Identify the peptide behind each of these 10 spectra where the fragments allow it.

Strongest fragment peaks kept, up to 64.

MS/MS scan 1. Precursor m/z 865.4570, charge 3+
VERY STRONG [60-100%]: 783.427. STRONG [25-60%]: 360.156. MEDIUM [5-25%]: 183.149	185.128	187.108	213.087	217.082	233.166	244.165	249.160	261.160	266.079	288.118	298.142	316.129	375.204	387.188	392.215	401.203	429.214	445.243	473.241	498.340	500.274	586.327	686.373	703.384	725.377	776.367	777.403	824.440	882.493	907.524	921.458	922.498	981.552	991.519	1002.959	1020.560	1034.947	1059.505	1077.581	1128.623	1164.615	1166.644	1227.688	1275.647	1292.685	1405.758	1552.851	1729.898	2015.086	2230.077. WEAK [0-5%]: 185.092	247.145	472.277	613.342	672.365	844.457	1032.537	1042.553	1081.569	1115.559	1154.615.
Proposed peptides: unknown

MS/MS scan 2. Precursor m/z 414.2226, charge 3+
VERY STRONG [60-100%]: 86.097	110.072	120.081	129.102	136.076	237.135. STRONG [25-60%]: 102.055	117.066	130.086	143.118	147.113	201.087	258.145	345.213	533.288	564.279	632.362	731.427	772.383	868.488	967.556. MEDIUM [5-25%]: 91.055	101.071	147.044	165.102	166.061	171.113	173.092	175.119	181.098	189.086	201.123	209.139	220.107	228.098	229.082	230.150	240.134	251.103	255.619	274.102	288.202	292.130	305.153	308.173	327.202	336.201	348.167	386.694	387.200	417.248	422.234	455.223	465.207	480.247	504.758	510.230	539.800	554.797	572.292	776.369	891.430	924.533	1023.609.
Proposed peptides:
1. (cam)-SEVHVVSTPTK [about even, 55%]
2. SE(cam)VHVVSTPTK [less likely, 15%]
The fragments leave the site open.
Assignments (best match): {"Imm-E": 102.055, "Imm-H": 110.072, "a1": 117.066, "y1-H2O": 129.102, "y1-NH3": 130.086, "y1": 147.113, "y2-H2O": 230.150, "b4 2+": 255.619, "y5-H2O 2+": 258.145, "b2": 274.102, "b5 2+": 305.153, "y6-NH3 2+": 308.173, "y3-H2O": 327.202, "internal VHV": 336.201, "y3": 345.213, "b4": 510.230, "y5": 533.288, "y10-H2O 2+": 539.800, "y6": 632.362, "y7": 731.427, "y8": 868.488, "y9": 967.556}

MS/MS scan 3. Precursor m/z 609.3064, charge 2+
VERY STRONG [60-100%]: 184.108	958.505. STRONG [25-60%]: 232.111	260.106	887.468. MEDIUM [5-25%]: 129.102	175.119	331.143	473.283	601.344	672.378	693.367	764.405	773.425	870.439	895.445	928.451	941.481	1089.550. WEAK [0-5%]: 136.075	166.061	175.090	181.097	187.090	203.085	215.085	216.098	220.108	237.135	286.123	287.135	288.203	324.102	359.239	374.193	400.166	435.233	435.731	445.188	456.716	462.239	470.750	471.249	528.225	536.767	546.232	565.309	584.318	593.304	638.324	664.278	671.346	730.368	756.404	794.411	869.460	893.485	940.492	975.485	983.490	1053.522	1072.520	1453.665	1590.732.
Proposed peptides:
1. (cam)-AMANTAQNALR [more likely than not, 80%]
Assignments: {"internal MA-CO": 175.090, "y1": 175.119, "internal MA": 203.085, "internal NT": 216.098, "a2": 232.111, "b2": 260.106, "internal ANT": 287.135, "y2": 288.203, "b3": 331.143, "y3": 359.239, "y8-H2O 2+": 435.233, "y8-H2O 2+ M+1": 435.731, "b4": 445.188, "y9-H2O 2+": 470.750, "y9-H2O 2+ M+1": 471.249, "y4": 473.283, "b5-H2O": 528.225, "y10-NH3 2+": 536.767, "b5": 546.232, "y5-NH3": 584.318, "y5": 601.344, "y6": 672.378, "y7-NH3": 756.404, "y7": 773.425, "y8-H2O": 869.460, "y8-NH3": 870.439, "y8": 887.468, "y9-H2O": 940.492, "y9-NH3": 941.481, "y9": 958.505, "y10-NH3": 1072.520, "y10": 1089.550}

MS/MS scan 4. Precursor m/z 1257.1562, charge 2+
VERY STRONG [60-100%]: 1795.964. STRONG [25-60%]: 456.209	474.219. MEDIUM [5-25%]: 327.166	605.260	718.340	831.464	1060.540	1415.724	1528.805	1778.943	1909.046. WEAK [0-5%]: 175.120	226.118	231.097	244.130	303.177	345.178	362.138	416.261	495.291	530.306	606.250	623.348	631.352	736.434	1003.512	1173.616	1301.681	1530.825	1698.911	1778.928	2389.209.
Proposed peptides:
1. (carb)-SITEMLPGILNQLGGDSLTNLQR [highly likely, 90%]
Calculated monoisotopic mass: 2512.2955 Da | Precursor error: +0.9 ppm | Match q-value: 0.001 | Source protein: Transcription factor BTF3 (NEMVEDRAFT_v1g202084, A7RTW0)
Assignments: {"y1": 175.120, "b2-H2O": 226.118, "internal TE": 231.097, "b2": 244.130, "y2": 303.177, "b3-H2O": 327.166, "b3": 345.178, "internal TEM": 362.138, "y3": 416.261, "b4-H2O": 456.209, "b4": 474.219, "internal PGILN": 495.291, "y4": 530.306, "b5": 605.260, "internal PGILNQ": 623.348, "y5": 631.352, "b6": 718.340, "y7": 831.464, "y9": 1003.512, "y10": 1060.540, "y11": 1173.616, "y12": 1301.681, "y13": 1415.724, "y14": 1528.805, "y16": 1698.911, "y17-NH3": 1778.943, "y17": 1795.964, "y18": 1909.046}

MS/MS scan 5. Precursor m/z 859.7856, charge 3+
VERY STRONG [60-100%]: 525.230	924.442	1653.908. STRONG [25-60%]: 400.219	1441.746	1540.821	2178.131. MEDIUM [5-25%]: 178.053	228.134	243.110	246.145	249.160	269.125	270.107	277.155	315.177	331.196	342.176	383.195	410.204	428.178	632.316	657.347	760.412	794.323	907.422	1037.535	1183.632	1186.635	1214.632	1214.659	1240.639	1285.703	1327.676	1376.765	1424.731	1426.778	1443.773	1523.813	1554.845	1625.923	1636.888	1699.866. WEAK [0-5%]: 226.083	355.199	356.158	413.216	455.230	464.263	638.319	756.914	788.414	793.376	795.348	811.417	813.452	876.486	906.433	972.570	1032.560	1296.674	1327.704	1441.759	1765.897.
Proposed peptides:
1. ASRPGYKPSGNVVQVLPPSQDPGNL [highly likely, 90%]
Calculated monoisotopic mass: 2576.3347 Da | Precursor error: +0.1 ppm | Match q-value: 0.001 | Source protein: Tight junction protein ZO-1 (NEMVEDRAFT_v1g242549, A7S398)
Assignments: {"y2-H2O": 228.134, "y2": 246.145, "internal PGN": 269.125, "internal DPG": 270.107, "b3": 315.177, "internal PSGN": 356.158, "y4-NH3": 383.195, "y4": 400.219, "internal PPSQ": 410.204, "internal PSQD": 428.178, "internal PPSQD": 525.230, "b6": 632.316, "b13 2+": 657.347, "b7": 760.412, "y9-H2O": 906.433, "y9-NH3": 907.422, "y9": 924.442, "y10": 1037.535, "a12": 1186.635, "b12": 1214.632, "b13-NH3": 1296.674, "b14-NH3": 1424.731, "b14": 1441.759, "b15-NH3": 1523.813, "b15": 1540.821, "a16": 1625.923, "b16-NH3": 1636.888, "b16": 1653.908, "b21": 2178.131}

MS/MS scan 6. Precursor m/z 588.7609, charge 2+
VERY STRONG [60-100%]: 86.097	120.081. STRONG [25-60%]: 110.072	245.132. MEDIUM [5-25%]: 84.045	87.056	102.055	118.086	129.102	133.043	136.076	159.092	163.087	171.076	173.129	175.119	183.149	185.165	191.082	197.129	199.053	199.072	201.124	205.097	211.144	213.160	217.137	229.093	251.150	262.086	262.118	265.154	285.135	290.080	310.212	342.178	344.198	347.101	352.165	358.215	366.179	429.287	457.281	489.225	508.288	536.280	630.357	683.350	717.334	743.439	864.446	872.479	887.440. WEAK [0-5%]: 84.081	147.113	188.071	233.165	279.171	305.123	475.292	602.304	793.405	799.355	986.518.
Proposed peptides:
1. C(cam)EGLDLHFW [highly likely, 95%]
Calculated monoisotopic mass: 1175.5070 Da | Precursor error: +0.2 ppm | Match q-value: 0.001 | Source protein: Testin (NEMVEDRAFT_v1g158093, A7RFY0)
Assignments: {"Imm-E-H2O": 84.045, "Imm-L/I": 86.097, "Imm-E": 102.055, "Imm-H": 110.072, "Imm-F": 120.081, "a1": 133.043, "Imm-W": 159.092, "y1": 205.097, "internal LH": 251.150, "a2": 262.086, "internal HF": 285.135, "b2": 290.080, "b3": 347.101, "y2": 352.165, "internal DLH": 366.179, "y3": 489.225, "y4": 602.304, "y5": 717.334, "y7": 887.440}

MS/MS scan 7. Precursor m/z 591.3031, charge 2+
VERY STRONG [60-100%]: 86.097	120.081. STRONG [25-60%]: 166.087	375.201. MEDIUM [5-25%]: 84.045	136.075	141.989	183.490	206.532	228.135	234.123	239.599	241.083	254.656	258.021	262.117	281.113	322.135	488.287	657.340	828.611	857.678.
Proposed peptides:
1. NFLLWVQDF [almost certain, 99%]
Calculated monoisotopic mass: 1180.5917 Da | Precursor error: -0.0 ppm | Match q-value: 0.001 | Source protein: Rab GDP dissociation inhibitor (NEMVEDRAFT_v1g163393, A7RW44)
Assignments: {"Imm-Q-NH3": 84.045, "Imm-L/I": 86.097, "Imm-F": 120.081, "y1": 166.087, "internal VQ": 228.135, "a2": 234.123, "b2": 262.117, "y2": 281.113, "b3": 375.201, "b4": 488.287, "b5-NH3": 657.340}

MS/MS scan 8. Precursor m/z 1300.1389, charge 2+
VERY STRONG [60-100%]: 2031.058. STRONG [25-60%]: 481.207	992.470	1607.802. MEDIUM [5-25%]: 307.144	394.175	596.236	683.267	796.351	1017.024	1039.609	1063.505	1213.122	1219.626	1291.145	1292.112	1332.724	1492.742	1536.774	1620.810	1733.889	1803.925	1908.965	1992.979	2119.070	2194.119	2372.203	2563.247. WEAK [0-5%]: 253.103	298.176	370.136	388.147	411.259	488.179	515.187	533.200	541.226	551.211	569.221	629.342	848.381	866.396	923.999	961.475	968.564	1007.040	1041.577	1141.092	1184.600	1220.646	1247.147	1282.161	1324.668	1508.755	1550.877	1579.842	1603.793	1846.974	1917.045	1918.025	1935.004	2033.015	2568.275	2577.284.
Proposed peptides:
1. SSGSSYPDVLKC(cam)LKAPILSDSSC(cam)K [about even, 40%]
Assignments: {"y2": 307.144, "b5-H2O": 388.147, "y3": 394.175, "internal PILS": 411.259, "y4": 481.207, "a6": 541.226, "b6-H2O": 551.211, "b6": 569.221, "y5": 596.236, "y6": 683.267, "y7": 796.351, "y18-H2O 2+": 1007.040, "y20 2+": 1141.092, "y21 2+": 1184.600, "y22 2+": 1213.122, "precursor-H2O 2+": 1291.145, "b17": 1803.925, "b18": 1917.045, "y18": 2031.058, "b20": 2119.070, "y19": 2194.119}

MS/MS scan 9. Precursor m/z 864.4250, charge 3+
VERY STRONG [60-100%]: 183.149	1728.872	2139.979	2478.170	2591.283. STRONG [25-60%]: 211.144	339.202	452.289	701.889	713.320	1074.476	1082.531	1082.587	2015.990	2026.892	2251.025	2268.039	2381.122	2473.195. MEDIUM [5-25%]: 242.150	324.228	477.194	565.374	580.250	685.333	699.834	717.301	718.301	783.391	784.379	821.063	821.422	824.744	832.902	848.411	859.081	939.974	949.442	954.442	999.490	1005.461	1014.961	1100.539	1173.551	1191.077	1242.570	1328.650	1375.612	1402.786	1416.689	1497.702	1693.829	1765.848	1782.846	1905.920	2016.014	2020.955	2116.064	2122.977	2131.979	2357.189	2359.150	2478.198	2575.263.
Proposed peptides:
1. LPLQIEDASRPETDELAHVNQDT [almost certain, 99%]
Calculated monoisotopic mass: 2590.2511 Da | Precursor error: +0.8 ppm | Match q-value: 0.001 | Source protein: Aspartate--tRNA ligase, cytoplasmic (NEMVEDRAFT_v1g205625, A7S265)
Assignments: {"a2": 183.149, "b2": 211.144, "internal LQ": 242.150, "b3": 324.228, "internal PLQ": 339.202, "b4": 452.289, "y4": 477.194, "b5": 565.374, "y6": 713.320, "b14 2+": 783.391, "b17 2+": 939.974, "y17 2+": 949.442, "b18-H2O 2+": 999.490, "y21 2+": 1191.077, "y11": 1242.570, "y16": 1782.846, "b18": 2016.014, "y18": 2026.892, "y19-NH3": 2122.977, "y19": 2139.979, "y20-NH3": 2251.025, "y20": 2268.039, "b21": 2357.189, "y21": 2381.122, "y22": 2478.170}

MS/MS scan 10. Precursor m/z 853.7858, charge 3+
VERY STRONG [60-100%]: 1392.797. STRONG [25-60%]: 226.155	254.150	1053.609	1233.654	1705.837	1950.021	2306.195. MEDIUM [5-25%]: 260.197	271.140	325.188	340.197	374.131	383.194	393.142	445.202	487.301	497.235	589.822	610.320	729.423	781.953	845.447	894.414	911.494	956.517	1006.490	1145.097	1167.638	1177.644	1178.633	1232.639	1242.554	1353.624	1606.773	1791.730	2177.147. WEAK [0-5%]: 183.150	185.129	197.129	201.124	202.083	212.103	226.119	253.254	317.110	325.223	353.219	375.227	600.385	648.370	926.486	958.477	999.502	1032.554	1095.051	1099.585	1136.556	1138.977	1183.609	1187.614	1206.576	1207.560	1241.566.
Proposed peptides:
1. (carb)-PIENLEEEGLPKNPNLELAQLR [highly likely, 85%]
Calculated monoisotopic mass: 2558.3340 Da | Precursor error: +0.6 ppm | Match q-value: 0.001 | Source protein: 26S proteasome non-ATPase regulatory subunit 6 (NEMVEDRAFT_v1g195005, A7SZN8)
Assignments: {"internal LA": 185.129, "internal NP": 212.103, "a2": 226.155, "b2": 254.150, "internal PNL": 325.188, "internal PKN": 340.197, "b3": 383.194, "y4": 487.301, "b4": 497.235, "y5": 600.385, "b5": 610.320, "y11 2+": 648.370, "y6": 729.423, "y14 2+": 781.953, "y9": 1053.609, "b20 2+": 1136.556, "y20-NH3 2+": 1145.097, "y10": 1167.638, "y12": 1392.797, "y17": 1950.021, "y19": 2177.147, "y20": 2306.195}

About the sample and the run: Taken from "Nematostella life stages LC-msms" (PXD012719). The material is from Nematostella vectensis. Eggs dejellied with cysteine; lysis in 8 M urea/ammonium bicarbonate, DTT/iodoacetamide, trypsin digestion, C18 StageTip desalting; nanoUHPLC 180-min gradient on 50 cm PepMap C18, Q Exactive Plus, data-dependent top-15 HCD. The enzyme used for digestion was trypsin. Where isotope peaks gave a fragment's charge, it was converted to its singly charged m/z.